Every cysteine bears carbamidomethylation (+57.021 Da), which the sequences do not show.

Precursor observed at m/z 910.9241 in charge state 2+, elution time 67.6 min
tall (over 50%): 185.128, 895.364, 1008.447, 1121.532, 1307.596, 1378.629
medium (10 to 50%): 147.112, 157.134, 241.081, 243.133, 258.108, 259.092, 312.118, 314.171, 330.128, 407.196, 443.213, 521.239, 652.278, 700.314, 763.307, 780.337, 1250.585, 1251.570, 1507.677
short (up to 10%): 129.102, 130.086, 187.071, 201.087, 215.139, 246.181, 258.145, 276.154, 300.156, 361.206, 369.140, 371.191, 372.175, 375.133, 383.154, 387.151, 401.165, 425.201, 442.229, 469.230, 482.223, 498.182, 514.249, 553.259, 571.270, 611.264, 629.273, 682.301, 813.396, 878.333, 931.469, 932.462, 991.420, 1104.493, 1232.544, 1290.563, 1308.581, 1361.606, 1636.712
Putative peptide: ALEEAGELLDQMNMEK
Confidence in the match: 0.99
Also possible: none found
Modifications: none; Matched intensity: 89%; Backbone bonds with an ion: 14 of 15; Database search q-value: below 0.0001; From protein: t-SNARE coiled-coil homology domain-containing protein (SMACR_06984, A0A8S8ZI05); Protein positions: 53-68; Residues the ladder does not order: A1-L2
Annotation: 129.102 y1-18; 130.086 y1-17; 147.112 y1; 157.134 a2; 185.128 b2; 187.071 GE internal; 201.087 EA internal; 215.139 LE-28 internal; 241.081 EE-18 internal; 243.133 LE internal; 258.108 EAG internal; 258.145 y2-18; 259.092 EE internal; 276.154 y2; 300.156 GEL internal; 312.118 EEA-18 internal; 314.171 b3; 330.128 EEA internal; 371.191 AGEL internal; 372.175 LEE internal; 375.133 DQM internal; 387.151 EEAG internal; 407.196 y3; 425.201 b4-18; 443.213 b4; 514.249 b5; 521.239 y4; 553.259 b6-18; 571.270 b6; 652.278 y5; 682.301 b7-18; 700.314 b7; 763.307 y6-17; 780.337 y6; 813.396 b8; 878.333 y7-17; 895.364 y7; 991.420 y8-17; 1008.447 y8; 1121.532 y9; 1250.585 y10; 1290.563 y11-17; 1307.596 y11; 1361.606 y12-17; 1378.629 y12; 1507.677 y13; 1636.712 y14

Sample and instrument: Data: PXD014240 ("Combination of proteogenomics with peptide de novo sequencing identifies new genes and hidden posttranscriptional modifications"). The sample under study is from Sordaria macrospora. Sample conditions: strain: R19027 (wild type); genotype: wild type; genome: PRJNA391581; material: mycelium; time: 7 days; medium: BMM liquid medium; method: trypsin digestion, pH 8. Peptides were generated by digestion with trypsin.